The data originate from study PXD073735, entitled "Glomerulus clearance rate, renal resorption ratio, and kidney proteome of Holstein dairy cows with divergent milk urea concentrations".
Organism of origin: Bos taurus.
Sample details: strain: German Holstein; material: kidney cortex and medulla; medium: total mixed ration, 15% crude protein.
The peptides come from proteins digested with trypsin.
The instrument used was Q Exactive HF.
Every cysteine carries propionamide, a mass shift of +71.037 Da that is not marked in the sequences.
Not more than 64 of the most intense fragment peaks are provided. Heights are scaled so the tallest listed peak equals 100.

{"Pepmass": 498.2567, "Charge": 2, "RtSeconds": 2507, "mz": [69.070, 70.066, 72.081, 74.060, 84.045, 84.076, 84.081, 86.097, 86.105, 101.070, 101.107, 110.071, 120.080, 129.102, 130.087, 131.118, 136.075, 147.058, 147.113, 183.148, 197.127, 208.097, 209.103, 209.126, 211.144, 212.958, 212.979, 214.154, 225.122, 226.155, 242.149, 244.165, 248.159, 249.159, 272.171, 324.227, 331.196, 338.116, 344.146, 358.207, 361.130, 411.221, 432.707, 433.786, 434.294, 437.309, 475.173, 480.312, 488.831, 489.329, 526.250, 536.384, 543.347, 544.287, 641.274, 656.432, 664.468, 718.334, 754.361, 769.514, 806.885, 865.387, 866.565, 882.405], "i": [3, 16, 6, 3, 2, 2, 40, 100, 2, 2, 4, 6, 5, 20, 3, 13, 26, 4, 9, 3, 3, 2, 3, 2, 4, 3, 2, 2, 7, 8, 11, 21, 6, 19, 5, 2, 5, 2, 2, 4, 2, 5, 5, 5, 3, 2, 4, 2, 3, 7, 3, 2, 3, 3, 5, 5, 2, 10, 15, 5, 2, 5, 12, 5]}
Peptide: IQLN(+0.98)DYTK (very strong)
Formula: C44H70N10O16
Backbone bonds with an ion: 7 of 7
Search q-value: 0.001
From protein: Dipeptidyl peptidase 4 (DPP4, P81425)
Position in protein: 433-440
Protein's organism: Bos taurus
Residues the ladder does not order: none
Ions assigned:
mz,ion
74.06,immonium T
84.05,immonium Q-NH3
84.08,immonium K-NH3
86.10,immonium L/I
101.07,immonium Q
101.11,immonium K
129.10,y1-H2O+
130.09,y1-NH3+
136.08,immonium Y
147.11,y1+
214.15,a2+
225.12,b2-NH3+
242.15,b2+
248.16,y2+
344.15,int LN(+0.98)D
411.22,y3+
432.71,y7-H2O++
526.25,y4+
641.27,y5+
754.36,y6+
865.39,y7-NH3+
882.41,y7+